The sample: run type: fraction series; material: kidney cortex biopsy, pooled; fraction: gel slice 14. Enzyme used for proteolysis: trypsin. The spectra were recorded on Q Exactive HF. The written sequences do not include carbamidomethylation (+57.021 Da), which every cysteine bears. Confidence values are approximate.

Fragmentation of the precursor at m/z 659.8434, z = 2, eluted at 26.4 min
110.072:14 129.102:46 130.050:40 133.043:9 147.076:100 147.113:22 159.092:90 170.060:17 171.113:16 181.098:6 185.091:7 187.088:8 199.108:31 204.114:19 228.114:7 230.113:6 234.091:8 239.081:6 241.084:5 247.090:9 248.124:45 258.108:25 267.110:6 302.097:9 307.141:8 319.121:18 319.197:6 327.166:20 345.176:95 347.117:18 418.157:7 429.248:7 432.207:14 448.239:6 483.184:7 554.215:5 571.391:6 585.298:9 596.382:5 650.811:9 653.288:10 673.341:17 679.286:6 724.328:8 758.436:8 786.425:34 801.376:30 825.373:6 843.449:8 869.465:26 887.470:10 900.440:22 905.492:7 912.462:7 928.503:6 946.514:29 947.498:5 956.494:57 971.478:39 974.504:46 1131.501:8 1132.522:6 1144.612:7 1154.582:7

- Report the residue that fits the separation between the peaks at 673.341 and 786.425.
  A difference of 113.084 is observed; it matches leucine or isoleucine (L/I), residue mass 113.084.

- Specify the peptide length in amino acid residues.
  The peptide is 11 residues long.

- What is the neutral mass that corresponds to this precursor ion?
  By the relation M = (m/z − 1.00728) × 2, M is 1317.672 Da.

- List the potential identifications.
  1) KREQMLTSPTQ (99%)

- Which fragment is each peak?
  130.050 y1-NH3
147.076 y1
171.113 int. PT-CO
181.098 int. PT-H2O
185.091 int. SP
199.108 int. PT
230.113 y2-H2O
248.124 y2
258.108 int. EQ
327.166 y3-H2O
345.176 y3
432.207 y4
673.341 b5
786.425 b6
869.465 b7-H2O
887.470 b7
946.514 a8
956.494 b8-H2O
974.504 b8
1154.582 b10-H2O

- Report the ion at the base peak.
  m/z 147.076 is labelled y1, which refers to the last residue (Q), charge 1+.

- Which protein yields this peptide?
  Acylglycerol kinase, mitochondrial (AGK, Q53H12), residues 412 to 422.

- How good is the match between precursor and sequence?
  Error +0.9 ppm vs. calculated m/z 659.8428.